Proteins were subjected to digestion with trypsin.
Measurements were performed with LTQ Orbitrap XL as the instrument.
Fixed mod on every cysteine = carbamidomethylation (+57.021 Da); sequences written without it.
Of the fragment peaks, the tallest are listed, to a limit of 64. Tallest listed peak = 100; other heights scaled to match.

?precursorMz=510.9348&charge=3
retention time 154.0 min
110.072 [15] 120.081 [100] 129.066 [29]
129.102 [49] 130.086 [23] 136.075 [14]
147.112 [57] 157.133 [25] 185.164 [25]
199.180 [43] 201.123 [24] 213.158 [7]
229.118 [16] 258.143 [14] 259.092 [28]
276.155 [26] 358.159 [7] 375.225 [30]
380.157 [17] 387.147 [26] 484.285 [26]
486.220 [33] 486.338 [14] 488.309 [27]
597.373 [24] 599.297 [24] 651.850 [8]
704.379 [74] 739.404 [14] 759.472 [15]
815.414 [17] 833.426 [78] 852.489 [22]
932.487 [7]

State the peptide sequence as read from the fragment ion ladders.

The precursor, m/z 510.9348 with charge state 3+, has neutral mass 1529.783 Da.

y series, reading in from the C-terminus, initial value water plus a proton (19.018):
y1 147.112: +128.094 = K
y2 276.155: +129.043 = E
y3 375.225: +99.070 = V
y4 488.309: +113.084 = L/I
y6 704.379: +216.070 = a mass that would fit D + T, or E + S
y7 833.426: +129.047 = E
y8 932.487: +99.061 = V
Interval from the last y ion to the full peptide (MH+): 598.30 = a gap, left open

Starting from a proton (1.007), the b series reads from the N-terminus:
b? 129.066: +128.059 = a mass that would fit Q, or A + G
b? 387.147: +258.081 = maybe E + E
b? 486.220: +99.073 = V
b? 599.297: +113.077 = L/I

Combined: {128.059}{258.081}VLVE{216.070}LVEK. These steps give only the mass of each gap. Leu and Ile weigh the same, so both are written L.

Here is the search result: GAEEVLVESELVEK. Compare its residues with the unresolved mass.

128.059 = GA (calculated 128.059)
258.081 = EE (calculated 258.085)
216.070 = SE (calculated 216.075)
The whole peptide comes to 1529.782 Da, against 1529.783 measured.

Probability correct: 99%
What each peak is:
129.066	b_2
129.102	y_1-H2O
130.086	y_1-NH3
147.112	y_1
185.164	int VL-CO
201.123	int EV-CO
213.158	int VL
229.118	int EV
258.143	y_2-H2O
259.092	int EE
276.155	y_2
358.159	int EEV
375.225	y_3
387.147	b_4
486.220	b_5
488.309	y_4
599.297	b_6
704.379	y_6
815.414	y_7-H2O
833.426	y_7
932.487	y_8